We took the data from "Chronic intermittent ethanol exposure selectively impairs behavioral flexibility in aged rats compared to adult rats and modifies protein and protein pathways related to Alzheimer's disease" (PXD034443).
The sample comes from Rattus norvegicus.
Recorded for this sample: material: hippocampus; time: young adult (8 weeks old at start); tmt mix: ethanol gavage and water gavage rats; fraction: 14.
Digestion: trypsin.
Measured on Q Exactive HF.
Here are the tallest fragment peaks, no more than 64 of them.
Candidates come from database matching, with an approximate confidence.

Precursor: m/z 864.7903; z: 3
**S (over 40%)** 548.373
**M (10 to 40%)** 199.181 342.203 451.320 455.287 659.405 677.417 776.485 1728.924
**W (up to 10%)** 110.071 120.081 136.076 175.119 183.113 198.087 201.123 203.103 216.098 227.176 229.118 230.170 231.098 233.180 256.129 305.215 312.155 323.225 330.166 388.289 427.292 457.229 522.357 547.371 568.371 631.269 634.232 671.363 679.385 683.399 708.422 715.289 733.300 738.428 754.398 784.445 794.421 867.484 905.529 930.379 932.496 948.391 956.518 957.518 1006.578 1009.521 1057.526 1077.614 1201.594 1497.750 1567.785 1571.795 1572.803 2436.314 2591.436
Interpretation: IIDIIDTTGSGDVNTATEVEPK(tmtpro) 0.99
Chemical formula: C105[13C]7H187N25[15N]2O42; Theoretical neutral mass: 2591.3502 Da; Precursor mass error: -0.5 ppm; Explained intensity: 71%; Bond coverage: 14 of 21; From protein: Tripeptidyl-peptidase 2 (Tpp2, Q64560); Position in protein: 64-85; Taxon: Rattus norvegicus; Order not fixed by the main ion series: T8-D12, V13-T15
Annotation: 198.087 (int(NT-18)) | 199.181 (a2) | 201.123 (int(ID-28)) | 203.103 (int(TT)) | 216.098 (int(NT)) | 227.176 (b2) | 229.118 (int(ID)) | 231.098 (int(TE)) | 305.215 (intact tag) | 312.155 (int(IDT-18)) | 330.166 (int(IDT)) | 342.203 (b3) | 427.292 (a4) | 451.320 (y1) | 455.287 (b4) | 457.229 (int(DIID)) | 548.373 (y2) | 568.371 (b5) | 659.405 (y3-18) | 677.417 (y3) | 683.399 (b6) | 776.485 (y4) | 784.445 (b7) | 867.484 (b8-18) | 905.529 (y5) | 1006.578 (y6) | 1077.614 (y7) | 1201.594 (b12) | 1497.750 (b15-18)